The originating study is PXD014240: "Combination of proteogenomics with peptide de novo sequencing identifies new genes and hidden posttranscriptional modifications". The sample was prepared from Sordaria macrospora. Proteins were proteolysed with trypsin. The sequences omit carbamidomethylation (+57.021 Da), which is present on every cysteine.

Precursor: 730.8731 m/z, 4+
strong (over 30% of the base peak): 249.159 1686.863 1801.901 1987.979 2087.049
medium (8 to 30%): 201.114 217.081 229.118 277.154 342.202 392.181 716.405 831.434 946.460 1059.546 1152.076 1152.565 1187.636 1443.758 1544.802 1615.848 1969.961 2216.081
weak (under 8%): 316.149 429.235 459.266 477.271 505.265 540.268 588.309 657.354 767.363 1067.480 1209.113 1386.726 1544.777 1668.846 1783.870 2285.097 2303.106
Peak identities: 459.266 -> y4 | 588.309 -> y5 | 716.405 -> y6 | 831.434 -> y7 | 946.460 -> y8 | 1059.546 -> y9 | 1187.636 -> y10 | 1386.726 -> y12 | 1443.758 -> y13 | 1544.802 -> y14 | 1615.848 -> y15 | 1686.863 -> y16 | 1801.901 -> y17 | 1987.979 -> y18 | 2087.049 -> y19 | 2216.081 -> y20 | 2303.106 -> y21 | 1152.076 -> y21^2+ | 277.154 -> b2 | 392.181 -> b3 | 505.265 -> b4 | 1668.846 -> y16-H2O | 1783.870 -> y17-H2O | 1969.961 -> y18-H2O | 2285.097 -> y21-H2O | 249.159 -> a2 | 477.271 -> a4 | 217.081 -> internal SE | 229.118 -> internal ID | 316.149 -> internal SEV | 342.202 -> internal IDL | 429.235 -> internal DLLS
Likeliest peptide: YIDLLSEVWDAATGAQKIDDKELNGR - 99%
PTMs: none
Formula: C128H202N34O44
Intensity explained: 91%
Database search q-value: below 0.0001
From protein: leucine--tRNA ligase (SMACR_08166, A0A8S8ZKG9)
Residues: 997-1022
Precursor neutral mass: 2919.463 Da
Residues whose order the peaks leave open: Y1-I2, A15-Q16, L23-R26